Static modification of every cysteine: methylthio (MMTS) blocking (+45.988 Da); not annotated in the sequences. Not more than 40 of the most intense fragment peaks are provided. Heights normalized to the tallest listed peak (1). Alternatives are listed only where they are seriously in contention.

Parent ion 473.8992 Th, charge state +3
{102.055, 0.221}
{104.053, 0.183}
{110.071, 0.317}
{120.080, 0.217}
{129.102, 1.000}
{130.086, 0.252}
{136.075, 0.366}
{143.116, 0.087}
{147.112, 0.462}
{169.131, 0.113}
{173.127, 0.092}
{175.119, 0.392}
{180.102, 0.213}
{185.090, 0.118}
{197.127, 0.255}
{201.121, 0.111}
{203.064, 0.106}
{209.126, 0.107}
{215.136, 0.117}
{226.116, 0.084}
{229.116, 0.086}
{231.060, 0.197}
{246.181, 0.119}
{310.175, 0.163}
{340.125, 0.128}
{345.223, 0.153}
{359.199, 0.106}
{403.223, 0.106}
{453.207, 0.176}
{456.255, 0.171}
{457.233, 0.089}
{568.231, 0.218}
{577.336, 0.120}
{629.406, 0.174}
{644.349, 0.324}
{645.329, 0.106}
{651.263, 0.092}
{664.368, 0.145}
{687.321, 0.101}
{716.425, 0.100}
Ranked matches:
1. HSDLDTSSSMIVK [99%]
Mods: none; Explained intensity: 42%; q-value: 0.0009; Source protein: U3 small nucleolar RNA-associated protein 20 (UTP20, P35194); Residues: 1707-1719; Precursor neutral mass: 1418.676 Da; Order taken from the database: H1-D3, T6-S7, S9-I11
Marked peaks: 147.11 y1+ | 246.18 y2+ | 577.34 y5+ | 664.37 y6+ | 340.13 b3+ | 453.21 b4+ | 568.23 b5+ | 129.10 y1-H2O+ | 130.09 y1-NH3+ | 651.26 b6-H2O+ | 104.05 imm(M) | 110.07 imm(H)

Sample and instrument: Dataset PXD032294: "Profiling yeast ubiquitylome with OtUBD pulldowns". Taxon: Saccharomyces cerevisiae. Sample conditions: material: whole cell lysate, affinity pulldown eluate; medium: YPD; time: mid-exponential phase. Enzyme used for proteolysis: trypsin. These spectra were measured on Q Exactive.